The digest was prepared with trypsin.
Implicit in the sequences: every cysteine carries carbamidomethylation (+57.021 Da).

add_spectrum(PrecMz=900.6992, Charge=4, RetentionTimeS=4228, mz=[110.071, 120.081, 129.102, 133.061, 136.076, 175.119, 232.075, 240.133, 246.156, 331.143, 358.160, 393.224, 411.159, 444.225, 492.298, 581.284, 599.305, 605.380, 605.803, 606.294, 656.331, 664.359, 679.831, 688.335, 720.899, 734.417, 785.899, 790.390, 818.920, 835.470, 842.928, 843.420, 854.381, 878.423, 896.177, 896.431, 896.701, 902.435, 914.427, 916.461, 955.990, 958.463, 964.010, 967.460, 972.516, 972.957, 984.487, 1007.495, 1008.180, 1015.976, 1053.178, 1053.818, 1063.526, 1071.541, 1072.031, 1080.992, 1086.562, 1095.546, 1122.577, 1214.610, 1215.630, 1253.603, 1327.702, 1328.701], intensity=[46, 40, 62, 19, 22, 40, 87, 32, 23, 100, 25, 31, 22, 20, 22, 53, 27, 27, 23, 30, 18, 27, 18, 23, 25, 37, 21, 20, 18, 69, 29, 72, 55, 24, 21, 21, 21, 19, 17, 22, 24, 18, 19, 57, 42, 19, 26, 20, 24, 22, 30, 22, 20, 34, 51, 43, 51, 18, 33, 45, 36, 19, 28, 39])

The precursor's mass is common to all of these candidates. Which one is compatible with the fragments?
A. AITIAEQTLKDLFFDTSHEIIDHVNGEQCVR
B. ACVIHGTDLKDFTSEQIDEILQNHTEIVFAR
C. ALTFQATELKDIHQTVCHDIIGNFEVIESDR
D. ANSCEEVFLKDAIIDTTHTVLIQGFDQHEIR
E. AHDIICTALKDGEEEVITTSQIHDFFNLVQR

Answer: B, ACVIHGTDLKDFTSEQIDEILQNHTEIVFAR.

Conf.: 99%
Peak labels: 110.071 -> imm. H; 120.081 -> imm. F; 175.119 -> y1; 232.075 -> b2; 246.156 -> y2; 331.143 -> b3; 358.160 -> int(IDE); 393.224 -> y3; 411.159 -> int(HGTD); 444.225 -> b4; 492.298 -> y4; 581.284 -> b5; 599.305 -> y10-NH3(2+); 605.380 -> y5; 605.803 -> b11(2+); 664.359 -> y11(2+); 720.899 -> y12(2+); 734.417 -> y6; 835.470 -> y7; 842.928 -> y14(2+); 854.381 -> b8; 896.431 -> p-NH3(4+); 958.463 -> b17(2+); 967.460 -> b9; 972.516 -> y8; 1015.976 -> b18(2+); 1071.541 -> y18(2+); 1086.562 -> y9; 1095.546 -> b10; 1214.610 -> y10; 1327.702 -> y11; 1328.701 -> y11+i